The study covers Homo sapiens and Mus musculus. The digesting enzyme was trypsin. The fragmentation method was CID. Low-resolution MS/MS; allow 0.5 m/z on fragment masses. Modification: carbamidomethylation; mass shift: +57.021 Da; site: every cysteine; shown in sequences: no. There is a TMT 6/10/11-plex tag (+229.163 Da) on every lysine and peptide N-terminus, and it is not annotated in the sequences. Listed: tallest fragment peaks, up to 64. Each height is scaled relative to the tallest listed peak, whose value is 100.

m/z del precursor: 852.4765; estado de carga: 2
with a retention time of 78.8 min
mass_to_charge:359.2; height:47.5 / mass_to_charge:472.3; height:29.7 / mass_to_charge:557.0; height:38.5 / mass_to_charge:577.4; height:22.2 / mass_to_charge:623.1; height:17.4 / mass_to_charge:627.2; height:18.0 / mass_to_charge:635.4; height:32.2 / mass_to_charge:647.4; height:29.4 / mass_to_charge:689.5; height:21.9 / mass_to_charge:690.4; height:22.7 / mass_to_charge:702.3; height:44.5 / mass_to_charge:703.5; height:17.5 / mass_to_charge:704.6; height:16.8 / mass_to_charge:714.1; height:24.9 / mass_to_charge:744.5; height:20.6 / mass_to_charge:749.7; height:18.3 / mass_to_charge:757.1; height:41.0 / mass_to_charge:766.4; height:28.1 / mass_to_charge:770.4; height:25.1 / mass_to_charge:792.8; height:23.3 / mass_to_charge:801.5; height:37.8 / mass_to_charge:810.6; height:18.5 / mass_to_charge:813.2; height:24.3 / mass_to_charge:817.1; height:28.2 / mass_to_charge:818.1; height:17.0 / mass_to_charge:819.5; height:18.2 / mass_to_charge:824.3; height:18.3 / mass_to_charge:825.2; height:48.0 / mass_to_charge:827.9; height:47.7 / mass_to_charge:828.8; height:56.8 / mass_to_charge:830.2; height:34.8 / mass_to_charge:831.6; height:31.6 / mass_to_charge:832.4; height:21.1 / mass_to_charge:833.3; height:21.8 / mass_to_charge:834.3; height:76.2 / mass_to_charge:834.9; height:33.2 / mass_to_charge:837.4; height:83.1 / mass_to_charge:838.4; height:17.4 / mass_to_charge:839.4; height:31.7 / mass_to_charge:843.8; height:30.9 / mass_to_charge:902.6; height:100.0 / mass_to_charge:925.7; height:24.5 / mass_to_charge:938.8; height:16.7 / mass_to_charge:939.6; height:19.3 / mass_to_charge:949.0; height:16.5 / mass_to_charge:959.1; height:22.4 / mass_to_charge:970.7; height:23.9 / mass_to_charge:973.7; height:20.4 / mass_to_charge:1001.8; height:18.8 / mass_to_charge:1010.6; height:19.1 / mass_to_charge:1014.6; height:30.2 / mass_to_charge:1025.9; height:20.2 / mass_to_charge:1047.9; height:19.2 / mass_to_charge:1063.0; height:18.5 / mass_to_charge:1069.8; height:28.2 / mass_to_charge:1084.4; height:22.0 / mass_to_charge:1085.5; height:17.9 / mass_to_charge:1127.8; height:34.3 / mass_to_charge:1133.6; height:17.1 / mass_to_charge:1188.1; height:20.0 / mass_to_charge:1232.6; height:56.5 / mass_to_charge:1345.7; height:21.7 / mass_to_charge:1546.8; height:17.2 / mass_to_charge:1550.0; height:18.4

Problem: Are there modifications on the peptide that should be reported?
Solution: None.

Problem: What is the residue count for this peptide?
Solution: The peptide has 10 residues.

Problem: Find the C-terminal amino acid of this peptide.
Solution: Lysine, i.e. K.

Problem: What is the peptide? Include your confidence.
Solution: EIYMTFLSNK
Match confidence: 99%
Other contenders: none close

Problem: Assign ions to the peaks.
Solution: 837.4 is y5, 1232.6 is y8, 359.2 is b1, 635.4 is b3, 843.8 is prec-H2O++, 1014.6 is b6, 472.3 is b2, 766.4 is b4, 690.4 is y4, 577.4 is y3, 1345.7 is y9, 819.5 is y5-H2O, 838.4 is y5 iso1